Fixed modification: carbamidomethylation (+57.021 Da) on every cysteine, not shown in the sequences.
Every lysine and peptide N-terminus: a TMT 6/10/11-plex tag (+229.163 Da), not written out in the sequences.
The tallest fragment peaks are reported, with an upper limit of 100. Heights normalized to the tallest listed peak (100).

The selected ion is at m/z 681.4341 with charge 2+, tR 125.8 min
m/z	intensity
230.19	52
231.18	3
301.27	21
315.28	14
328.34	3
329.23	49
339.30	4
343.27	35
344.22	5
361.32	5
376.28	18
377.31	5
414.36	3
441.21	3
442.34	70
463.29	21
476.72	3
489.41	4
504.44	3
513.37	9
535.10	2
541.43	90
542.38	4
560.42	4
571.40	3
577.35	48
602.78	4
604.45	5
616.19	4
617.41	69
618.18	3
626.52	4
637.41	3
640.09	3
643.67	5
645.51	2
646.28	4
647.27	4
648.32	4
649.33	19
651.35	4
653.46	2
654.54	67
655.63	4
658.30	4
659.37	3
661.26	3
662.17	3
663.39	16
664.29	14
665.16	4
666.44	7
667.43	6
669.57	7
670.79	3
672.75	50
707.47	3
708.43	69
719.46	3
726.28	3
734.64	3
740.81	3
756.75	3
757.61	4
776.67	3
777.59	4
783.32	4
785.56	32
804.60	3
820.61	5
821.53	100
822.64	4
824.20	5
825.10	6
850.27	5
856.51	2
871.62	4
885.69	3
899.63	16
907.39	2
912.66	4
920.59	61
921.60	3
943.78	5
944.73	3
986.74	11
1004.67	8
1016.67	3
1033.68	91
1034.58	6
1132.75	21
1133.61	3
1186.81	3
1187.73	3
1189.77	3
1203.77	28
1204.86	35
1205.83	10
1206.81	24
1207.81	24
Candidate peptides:
1) VLVLMNSK (almost certain)
PTMs: only the fixed ones
Bond coverage: 7 of 7
From protein: Serine/threonine-protein phosphatase 4 regulatory subunit 3B (PPP4R3B, Q5MIZ7)
Position in protein: 575-582
Organism: Homo sapiens
Precursor neutral mass: 1360.854 Da
Stretches of unproven order: none
Explained peaks: 821.53 = y5 | 1033.68 = y7 | 541.43 = b3 | 442.34 = b2 | 708.43 = y4 | 654.54 = b4 | 920.59 = y6 | 672.75 = p-H2O++ | 329.23 = b1 | 577.35 = y3 | 785.56 = b5 | 463.29 = y2 | 301.27 = a1 | 376.28 = y1 | 899.63 = b6 | 986.74 = b7 | 513.37 = a3 | 1034.58 = y7 M+1 | 377.31 = y1 M+1 | 542.38 = b3 M+1 | 871.62 = a6 | 626.52 = a4 | 822.64 = y5 M+1 | 655.63 = b4 M+1 | 921.60 = y6 M+1 | 414.36 = a2 | 1016.67 = y7-NH3

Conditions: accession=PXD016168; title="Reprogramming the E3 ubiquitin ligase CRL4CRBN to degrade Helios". The sample was sourced from Homo sapiens. The sample: run type: fraction series; strain: Jurkat; material: cells; health: T-cell acute lymphoblastic leukemia cell line; time: 4 hours; tmt channels: vehicle (DMSO) x3, ALV1 1 µM, ALV2 1 µM; fraction: 8. Peptides were produced with trypsin as the protease. Fragmentation by CID; spectra measured on Orbitrap Fusion Lumos. Fragments were measured at unit resolution, so match them within 0.5 m/z.